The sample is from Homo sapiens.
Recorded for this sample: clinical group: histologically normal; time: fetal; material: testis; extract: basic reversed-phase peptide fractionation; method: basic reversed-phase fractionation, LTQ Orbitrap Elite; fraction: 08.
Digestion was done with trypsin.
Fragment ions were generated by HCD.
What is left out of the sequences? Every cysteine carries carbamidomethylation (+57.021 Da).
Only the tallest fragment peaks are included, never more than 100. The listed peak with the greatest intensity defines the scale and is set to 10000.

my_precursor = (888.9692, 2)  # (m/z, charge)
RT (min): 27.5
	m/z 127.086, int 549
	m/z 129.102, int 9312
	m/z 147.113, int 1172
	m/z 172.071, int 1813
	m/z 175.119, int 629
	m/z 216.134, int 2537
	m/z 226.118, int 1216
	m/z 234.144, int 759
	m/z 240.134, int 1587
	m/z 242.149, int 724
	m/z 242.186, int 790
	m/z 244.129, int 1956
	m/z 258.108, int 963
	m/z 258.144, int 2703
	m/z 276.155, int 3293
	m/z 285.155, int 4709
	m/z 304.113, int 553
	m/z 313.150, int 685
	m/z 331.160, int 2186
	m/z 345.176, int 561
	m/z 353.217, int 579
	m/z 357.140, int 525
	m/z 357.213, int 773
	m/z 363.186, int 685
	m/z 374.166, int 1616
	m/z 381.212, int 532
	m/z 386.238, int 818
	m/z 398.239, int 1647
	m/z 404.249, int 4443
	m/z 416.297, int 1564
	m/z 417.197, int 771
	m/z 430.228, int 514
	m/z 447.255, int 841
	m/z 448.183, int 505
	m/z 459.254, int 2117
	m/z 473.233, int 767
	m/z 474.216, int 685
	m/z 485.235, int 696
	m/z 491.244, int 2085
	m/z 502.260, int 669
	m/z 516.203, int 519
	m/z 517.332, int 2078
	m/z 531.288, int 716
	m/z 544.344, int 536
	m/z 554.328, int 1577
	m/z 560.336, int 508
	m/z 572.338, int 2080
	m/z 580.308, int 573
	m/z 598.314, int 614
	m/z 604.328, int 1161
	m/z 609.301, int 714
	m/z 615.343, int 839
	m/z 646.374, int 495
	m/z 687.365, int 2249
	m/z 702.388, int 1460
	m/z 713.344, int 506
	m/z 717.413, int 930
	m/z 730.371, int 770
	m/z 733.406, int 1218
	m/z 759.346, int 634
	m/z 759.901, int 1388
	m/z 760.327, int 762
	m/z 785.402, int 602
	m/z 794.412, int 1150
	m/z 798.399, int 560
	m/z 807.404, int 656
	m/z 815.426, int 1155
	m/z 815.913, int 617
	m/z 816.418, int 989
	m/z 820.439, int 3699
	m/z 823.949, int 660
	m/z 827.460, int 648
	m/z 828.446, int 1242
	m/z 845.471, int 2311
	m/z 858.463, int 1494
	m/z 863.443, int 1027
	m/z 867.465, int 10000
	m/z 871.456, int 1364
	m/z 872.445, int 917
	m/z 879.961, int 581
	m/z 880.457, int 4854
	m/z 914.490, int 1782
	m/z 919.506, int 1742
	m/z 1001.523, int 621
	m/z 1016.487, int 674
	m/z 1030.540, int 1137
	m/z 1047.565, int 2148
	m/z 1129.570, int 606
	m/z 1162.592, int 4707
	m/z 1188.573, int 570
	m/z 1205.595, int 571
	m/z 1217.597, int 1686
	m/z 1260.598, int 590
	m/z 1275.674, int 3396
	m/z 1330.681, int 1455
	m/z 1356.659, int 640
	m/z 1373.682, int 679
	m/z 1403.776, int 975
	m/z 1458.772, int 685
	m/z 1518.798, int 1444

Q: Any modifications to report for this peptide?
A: Yes: carbamylation on the N-terminus.

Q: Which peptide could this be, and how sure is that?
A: [Carbamyl]-SKDKLDQVSSEIKEK, very strong

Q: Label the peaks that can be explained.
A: 129.10 y1-H2O+, 147.11 y1+, 258.14 y2-H2O+, 276.16 y2+, 304.11 int(SSE), 357.14 b3-NH3+, 357.21 int(DKL), 374.17 b3+, 386.24 y3-H2O+, 404.25 y3+, 417.20 int(SSEI), 485.24 b4-NH3+, 502.26 b4+, 517.33 y4+, 598.31 b5-NH3+, 615.34 b5+, 646.37 y5+, 702.39 y12++, 713.34 b6-NH3+, 730.37 b6+, 733.41 y6+, 759.90 y13++, 807.40 b14-NH3++, 815.91 b14++, 816.42 b14++ M+1, 820.44 y7+, 823.95 y14++, 879.96 p-H2O++, 880.46 p-NH3++, 919.51 y8+, 1030.54 y9-NH3+, 1047.57 y9+, 1162.59 y10+, 1260.60 b11+, 1275.67 y11+, 1356.66 b12-NH3+, 1373.68 b12+, 1403.78 y12+, 1518.80 y13+

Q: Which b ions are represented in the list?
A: b3, b4, b5, b6, b11, b12 and b14.